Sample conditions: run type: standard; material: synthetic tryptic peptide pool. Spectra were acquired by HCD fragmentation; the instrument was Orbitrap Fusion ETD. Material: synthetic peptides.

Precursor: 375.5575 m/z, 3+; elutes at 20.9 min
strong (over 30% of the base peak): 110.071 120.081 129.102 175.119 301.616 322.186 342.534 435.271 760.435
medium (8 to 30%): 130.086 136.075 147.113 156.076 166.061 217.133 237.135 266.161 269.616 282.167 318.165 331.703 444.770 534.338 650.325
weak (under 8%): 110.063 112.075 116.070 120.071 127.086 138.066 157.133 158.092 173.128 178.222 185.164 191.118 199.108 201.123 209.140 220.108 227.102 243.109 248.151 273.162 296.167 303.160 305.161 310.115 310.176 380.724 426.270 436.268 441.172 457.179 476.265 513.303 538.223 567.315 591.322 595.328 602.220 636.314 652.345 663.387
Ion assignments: 175.119 = y1+ +R | 322.186 = y2+ +F | 435.271 = y3+ +I | 534.338 = y4+ +V | 663.387 = y5+ +E | 760.435 = y6+ +P | 380.724 = y6++ | 444.770 = y7++ +K | 513.303 = y8++ +H | 342.534 = y8+++ | 237.135 = b2+ +VH | 591.322 = b5+ +KPE | 296.167 = b5++ | 158.092 = y1-NH3+ | 305.161 = y2-NH3+ | 110.063 = b2-H2O++ | 209.140 = a2+ | 199.108 = PE-CO internal | 227.102 = PE internal | 266.161 = HK internal | 110.071 = imm H | 120.081 = imm F | 436.268 = y3+ isotope
Best candidate: VHKPEVIFR
Confidence: 0.99
Mods: none
Monoisotopic mass: 1123.6502 Da
Error: +0.4 ppm
Share of listed intensity explained: 58%
Bond coverage: 8 of 8